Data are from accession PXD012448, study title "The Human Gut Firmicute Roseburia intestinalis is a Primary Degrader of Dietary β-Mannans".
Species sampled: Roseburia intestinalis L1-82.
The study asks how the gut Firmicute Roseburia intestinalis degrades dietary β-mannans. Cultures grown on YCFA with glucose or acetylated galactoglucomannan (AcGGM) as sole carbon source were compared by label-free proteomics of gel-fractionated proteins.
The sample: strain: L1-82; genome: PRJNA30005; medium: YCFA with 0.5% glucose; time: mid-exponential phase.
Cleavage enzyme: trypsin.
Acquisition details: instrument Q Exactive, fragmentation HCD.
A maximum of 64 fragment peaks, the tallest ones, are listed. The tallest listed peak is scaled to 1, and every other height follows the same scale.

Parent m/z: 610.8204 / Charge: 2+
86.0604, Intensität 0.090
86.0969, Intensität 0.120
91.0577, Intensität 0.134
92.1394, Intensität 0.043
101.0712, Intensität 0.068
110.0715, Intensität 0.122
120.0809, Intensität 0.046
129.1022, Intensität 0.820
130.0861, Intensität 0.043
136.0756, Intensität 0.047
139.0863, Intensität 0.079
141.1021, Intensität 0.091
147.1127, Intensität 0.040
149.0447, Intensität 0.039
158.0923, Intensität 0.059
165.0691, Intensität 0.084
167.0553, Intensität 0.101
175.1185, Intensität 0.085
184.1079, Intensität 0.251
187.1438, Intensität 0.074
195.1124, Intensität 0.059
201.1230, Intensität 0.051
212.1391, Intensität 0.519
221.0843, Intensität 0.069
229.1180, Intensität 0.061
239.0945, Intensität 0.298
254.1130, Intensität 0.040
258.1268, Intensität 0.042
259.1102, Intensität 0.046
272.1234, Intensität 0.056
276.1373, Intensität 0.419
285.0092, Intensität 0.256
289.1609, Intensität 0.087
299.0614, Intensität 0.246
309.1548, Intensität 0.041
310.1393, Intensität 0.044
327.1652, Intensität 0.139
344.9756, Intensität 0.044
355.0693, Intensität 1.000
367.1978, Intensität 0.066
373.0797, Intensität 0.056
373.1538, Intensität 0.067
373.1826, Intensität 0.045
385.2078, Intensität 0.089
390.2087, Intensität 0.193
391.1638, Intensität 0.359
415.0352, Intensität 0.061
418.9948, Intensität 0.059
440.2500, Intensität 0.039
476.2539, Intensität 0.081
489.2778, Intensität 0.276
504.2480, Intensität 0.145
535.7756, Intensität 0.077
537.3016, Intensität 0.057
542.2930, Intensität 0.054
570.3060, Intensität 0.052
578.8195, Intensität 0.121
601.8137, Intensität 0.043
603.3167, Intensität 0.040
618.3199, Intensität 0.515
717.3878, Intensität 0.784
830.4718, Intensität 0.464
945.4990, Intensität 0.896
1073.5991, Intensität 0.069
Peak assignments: 175.1185 y1 +R; 289.1609 y3 +GG; 390.2087 y4 +T; 489.2778 y5 +V; 618.3199 y6 +E; 717.3878 y7 +V; 830.4718 y8 +I; 945.4990 y9 +D; 1073.5991 y10 +K; 537.3016 y10^2; 276.1373 b2 +M(+15.99)K; 391.1638 b3 +D; 504.2480 b4 +I; 603.3167 b5 +V; 158.0923 y1-NH3; 373.1826 y4-NH3; 212.1391 b2-CH4SO; 258.1268 b2-H2O; 259.1102 b2-NH3; 327.1652 b3-CH4SO; 373.1538 b3-H2O; 440.2500 b4-CH4SO; 476.2539 a4; 578.8195 precursor-CH4SO^2; 601.8137 precursor-H2O^2; 201.1230 VT internal; 229.1180 DI internal; 86.0969 immonium L/I
ID: M(+15.99)KDIVEVTGGR [0.99]
Modified residues: oxidation on M1
Chemical formula: C50H89N15O18S
Error: +2.6 ppm
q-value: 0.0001
Protein: Small ribosomal subunit protein uS4 (rpsD, C7GCX6)
Residues the ladder does not order: none